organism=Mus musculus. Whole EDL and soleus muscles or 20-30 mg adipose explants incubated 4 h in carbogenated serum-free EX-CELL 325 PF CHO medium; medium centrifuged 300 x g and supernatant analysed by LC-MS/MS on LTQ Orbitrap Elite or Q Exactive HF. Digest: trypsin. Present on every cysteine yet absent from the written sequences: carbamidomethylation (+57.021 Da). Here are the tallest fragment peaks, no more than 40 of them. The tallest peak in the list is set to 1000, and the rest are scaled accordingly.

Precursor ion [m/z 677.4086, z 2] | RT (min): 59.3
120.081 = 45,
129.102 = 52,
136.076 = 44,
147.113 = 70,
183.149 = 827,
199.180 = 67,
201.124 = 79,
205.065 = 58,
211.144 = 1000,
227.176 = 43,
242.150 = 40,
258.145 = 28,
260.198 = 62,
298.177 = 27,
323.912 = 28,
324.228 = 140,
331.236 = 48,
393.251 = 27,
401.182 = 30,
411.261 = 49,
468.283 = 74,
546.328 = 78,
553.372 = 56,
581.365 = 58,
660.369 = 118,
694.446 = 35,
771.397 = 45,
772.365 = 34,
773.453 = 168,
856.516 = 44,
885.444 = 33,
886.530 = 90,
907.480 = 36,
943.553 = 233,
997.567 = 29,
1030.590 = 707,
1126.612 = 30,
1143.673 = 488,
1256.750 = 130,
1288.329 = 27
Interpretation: PLISGLLNSQALK
Match confidence: 99%
Modifications: none
Error: -0.1 ppm
Matched intensity: 90%
From protein: Fatty acid synthase (Fasn, P19096)
Neutral mass: 1352.803 Da
Identified fragments: y1+ +K = 147.113, y2+ +L = 260.198, y3+ +A = 331.236, y5+ +SQ = 546.328, y6+ +N = 660.369, y7+ +L = 773.453, y8+ +L = 886.530, y9+ +G = 943.553, y10+ +S = 1030.590, y11+ +I = 1143.673, y12+ +L = 1256.750, b2+ +PL = 211.144, b3+ +I = 324.228, b4+ +S = 411.261, b5+ +G = 468.283, b6+ +L = 581.365, b7+ +L = 694.446, y1-H2O+ = 129.102, b4-H2O+ = 393.251, a2+ = 183.149, a6+ = 553.372, int(LI-CO) = 199.180, int(IS) = 201.124, int(LI) = 227.176, int(ISG) = 258.145